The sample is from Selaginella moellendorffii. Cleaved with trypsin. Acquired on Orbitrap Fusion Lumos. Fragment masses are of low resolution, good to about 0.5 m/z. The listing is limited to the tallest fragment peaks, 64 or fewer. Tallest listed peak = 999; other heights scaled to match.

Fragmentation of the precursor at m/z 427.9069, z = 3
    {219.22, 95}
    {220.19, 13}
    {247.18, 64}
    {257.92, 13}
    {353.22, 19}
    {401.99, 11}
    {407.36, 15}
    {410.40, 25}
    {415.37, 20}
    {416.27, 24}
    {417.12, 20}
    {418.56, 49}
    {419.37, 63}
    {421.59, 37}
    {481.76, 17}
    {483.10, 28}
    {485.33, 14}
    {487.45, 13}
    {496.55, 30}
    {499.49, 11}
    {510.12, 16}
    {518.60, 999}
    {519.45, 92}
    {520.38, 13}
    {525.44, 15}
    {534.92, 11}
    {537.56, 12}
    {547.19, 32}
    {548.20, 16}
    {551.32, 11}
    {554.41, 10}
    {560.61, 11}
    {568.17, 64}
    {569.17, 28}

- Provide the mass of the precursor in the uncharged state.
  1280.699 Da, i.e. (m/z − 1.00728) × 3.

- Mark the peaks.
  418.56 is y7++, 483.10 is y8++, 518.60 is y9++, 568.17 is y10++, 247.18 is b2, 219.22 is a2

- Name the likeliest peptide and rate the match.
  FVAEQVAPHKR
Certainty: almost certain

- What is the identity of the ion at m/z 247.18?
  Peak m/z 247.18 -> b2: the first 2 residues (FV), charge 1+.

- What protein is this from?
  4-coumarate--CoA ligase (SELMODRAFT_182368, D8SSW4), residues 497 to 507 (shared; other genes: 1).

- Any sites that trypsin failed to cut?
  1 in total, after K10.